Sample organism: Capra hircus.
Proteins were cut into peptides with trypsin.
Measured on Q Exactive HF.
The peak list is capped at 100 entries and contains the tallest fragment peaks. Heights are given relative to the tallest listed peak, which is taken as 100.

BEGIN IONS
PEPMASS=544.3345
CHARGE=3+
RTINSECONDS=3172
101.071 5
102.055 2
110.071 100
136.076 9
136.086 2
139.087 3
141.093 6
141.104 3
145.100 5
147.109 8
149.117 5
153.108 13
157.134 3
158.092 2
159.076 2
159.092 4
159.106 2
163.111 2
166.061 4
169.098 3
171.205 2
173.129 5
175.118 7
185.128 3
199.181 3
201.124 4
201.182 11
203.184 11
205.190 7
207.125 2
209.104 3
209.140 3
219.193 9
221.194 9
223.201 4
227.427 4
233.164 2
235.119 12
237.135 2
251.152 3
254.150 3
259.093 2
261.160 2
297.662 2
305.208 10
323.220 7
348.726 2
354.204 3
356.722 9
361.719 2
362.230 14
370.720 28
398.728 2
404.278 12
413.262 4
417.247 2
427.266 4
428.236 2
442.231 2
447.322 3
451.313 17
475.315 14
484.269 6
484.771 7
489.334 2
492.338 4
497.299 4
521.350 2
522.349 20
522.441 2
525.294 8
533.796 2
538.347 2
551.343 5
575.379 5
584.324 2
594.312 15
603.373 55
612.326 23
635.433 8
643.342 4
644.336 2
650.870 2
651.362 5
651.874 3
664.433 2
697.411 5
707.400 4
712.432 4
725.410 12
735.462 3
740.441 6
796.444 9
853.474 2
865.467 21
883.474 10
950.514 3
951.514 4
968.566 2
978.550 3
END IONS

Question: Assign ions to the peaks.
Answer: y1 at 451.313 | y2 at 522.349 | y3 at 635.433 | b1 at 362.230 | b2 at 525.294 | b3 at 612.326 | b4 at 725.410 | b5 at 796.444 | b6 at 883.474 | b3-H2O at 594.312 | b4-H2O at 707.400 | b6-H2O at 865.467 | b7-H2O at 978.550 | a2 at 497.299 | a3 at 584.324 | a4 at 697.411 | imm Y at 136.076 | intact tag at 305.208

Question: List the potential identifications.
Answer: (itraq8)-GYSLASLLAK(itraq8)
Match confidence: 99%
Close rivals: none in contention